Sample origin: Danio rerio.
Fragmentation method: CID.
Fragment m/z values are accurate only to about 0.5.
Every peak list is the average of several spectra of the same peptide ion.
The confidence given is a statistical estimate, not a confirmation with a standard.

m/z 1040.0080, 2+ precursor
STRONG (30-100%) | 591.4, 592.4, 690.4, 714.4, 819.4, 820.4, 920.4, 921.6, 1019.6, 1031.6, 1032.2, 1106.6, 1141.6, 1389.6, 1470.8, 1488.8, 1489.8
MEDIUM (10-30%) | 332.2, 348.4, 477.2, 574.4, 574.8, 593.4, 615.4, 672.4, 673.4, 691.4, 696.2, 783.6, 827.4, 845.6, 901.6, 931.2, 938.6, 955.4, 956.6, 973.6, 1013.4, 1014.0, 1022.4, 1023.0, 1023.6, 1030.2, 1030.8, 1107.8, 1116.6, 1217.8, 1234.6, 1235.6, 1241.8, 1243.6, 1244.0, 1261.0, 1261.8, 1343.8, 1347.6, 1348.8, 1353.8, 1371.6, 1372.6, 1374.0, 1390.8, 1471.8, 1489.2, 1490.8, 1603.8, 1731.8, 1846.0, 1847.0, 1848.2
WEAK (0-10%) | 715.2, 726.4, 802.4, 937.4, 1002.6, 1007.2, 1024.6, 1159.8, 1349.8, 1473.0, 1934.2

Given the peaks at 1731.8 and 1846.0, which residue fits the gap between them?
A residue mass of 114.0, that of asparagine (N), matches the observed gap of 114.2.

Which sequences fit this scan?
* TATETEVLQSVTEVNENSK: 0.99

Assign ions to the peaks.
477.2 y4
591.4 y5
592.4 y5 isotope
615.4 b6-H2O
672.4 y6-H2O
690.4 y6
691.4 y6 isotope
714.4 b7-H2O
802.4 y7-NH3
819.4 y7
827.4 b8-H2O
845.6 b8
920.4 y8
956.6 b9-NH3
973.6 b9
1019.6 y9
1106.6 y10
1141.6 b11-H2O
1159.8 b11
1234.6 y11
1235.6 y11 isotope
1243.6 b12-NH3
1347.6 y12
1389.6 b13
1470.8 b14-H2O
1488.8 b14
1731.8 b16
1846.0 b17
1847.0 b17 isotope

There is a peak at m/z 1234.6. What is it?
Assignment for m/z 1234.6: y11, i.e. the last 11 residues (QSVTEVNENSK), charge 1+.

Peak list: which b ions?
b8, b9, b11, b13, b14, b16 and b17.

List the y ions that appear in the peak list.
y4, y5, y6, y7, y8, y9, y10, y11 and y12.